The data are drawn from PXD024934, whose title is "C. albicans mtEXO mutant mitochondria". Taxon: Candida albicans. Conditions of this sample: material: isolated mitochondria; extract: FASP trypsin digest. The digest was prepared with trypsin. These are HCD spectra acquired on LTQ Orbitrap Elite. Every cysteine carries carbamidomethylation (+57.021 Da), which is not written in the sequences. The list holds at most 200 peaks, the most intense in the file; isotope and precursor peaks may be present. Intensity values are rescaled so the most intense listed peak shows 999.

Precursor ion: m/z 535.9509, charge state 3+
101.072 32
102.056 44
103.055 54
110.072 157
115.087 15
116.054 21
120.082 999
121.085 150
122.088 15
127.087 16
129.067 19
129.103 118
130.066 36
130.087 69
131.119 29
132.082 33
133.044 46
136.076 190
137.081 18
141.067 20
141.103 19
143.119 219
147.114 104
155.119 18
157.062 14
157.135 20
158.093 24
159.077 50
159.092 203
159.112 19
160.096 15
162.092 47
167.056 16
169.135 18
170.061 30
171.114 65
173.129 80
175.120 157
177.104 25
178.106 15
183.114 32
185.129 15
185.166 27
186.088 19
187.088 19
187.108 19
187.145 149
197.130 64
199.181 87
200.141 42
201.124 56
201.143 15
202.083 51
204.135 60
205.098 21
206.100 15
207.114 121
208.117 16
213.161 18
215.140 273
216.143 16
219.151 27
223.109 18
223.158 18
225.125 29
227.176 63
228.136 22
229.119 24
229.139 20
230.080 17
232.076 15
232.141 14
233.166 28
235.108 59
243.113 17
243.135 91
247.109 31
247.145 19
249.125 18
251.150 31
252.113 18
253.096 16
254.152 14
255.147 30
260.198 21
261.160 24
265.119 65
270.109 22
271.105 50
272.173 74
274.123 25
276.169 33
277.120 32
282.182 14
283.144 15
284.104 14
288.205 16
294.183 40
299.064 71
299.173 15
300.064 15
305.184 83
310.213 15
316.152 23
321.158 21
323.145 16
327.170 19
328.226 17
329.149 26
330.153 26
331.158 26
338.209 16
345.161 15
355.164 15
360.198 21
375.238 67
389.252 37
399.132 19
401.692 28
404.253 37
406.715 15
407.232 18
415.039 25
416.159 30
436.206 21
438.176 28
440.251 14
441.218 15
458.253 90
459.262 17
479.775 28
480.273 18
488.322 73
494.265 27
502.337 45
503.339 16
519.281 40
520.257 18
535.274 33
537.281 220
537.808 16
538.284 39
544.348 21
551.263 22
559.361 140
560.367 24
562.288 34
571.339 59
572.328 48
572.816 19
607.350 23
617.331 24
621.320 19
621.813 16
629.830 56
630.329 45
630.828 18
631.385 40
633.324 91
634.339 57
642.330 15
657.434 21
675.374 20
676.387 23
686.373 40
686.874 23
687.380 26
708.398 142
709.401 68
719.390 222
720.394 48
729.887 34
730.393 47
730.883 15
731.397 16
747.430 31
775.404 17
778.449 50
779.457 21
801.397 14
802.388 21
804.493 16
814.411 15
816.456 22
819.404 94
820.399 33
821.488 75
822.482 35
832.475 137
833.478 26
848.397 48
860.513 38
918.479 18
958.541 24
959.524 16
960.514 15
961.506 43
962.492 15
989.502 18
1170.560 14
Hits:
1) FSIDANHLHIWPR, 99%
Modifications: none | Share of listed intensity explained: 31% | Bond coverage: 10 of 12 | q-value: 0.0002 | Protein's organism: Candida albicans
Fragment matches:
- H immonium, 110.072
- F immonium, 120.082
- F immonium isotope, 121.085
- F immonium 2nd isotope, 122.088
- y1-17, 158.093
- W immonium, 159.092
- W immonium isotope, 160.096
- y1, 175.120
- a2, 207.114
- a2 isotope, 208.117
- b2, 235.108
- y2-17, 255.147
- y2, 272.173
- int(SID), 316.152
- int(ANH), 323.145
- int(DANH), 438.176
- b8-17(2+), 441.218
- y3, 458.253
- y7(2+), 479.775
- y7(2+) isotope, 480.273
- y4, 571.339
- y10-17(2+), 621.320
- y10(2+), 629.830
- y10(2+) isotope, 630.329
- y10(2+) 2nd isotope, 630.828
- y11(2+), 686.373
- y11(2+) isotope, 686.874
- y11(2+) 2nd isotope, 687.380
- y5, 708.398
- y5 isotope, 709.401
- y12(2+), 729.887
- y12(2+) isotope, 730.393
- y6, 821.488
- y7, 958.541
Looks chimeric with: EYFELLTR (2+), giving y2 276.169, y3 389.252, y4 502.337, y5 631.385, y6 778.449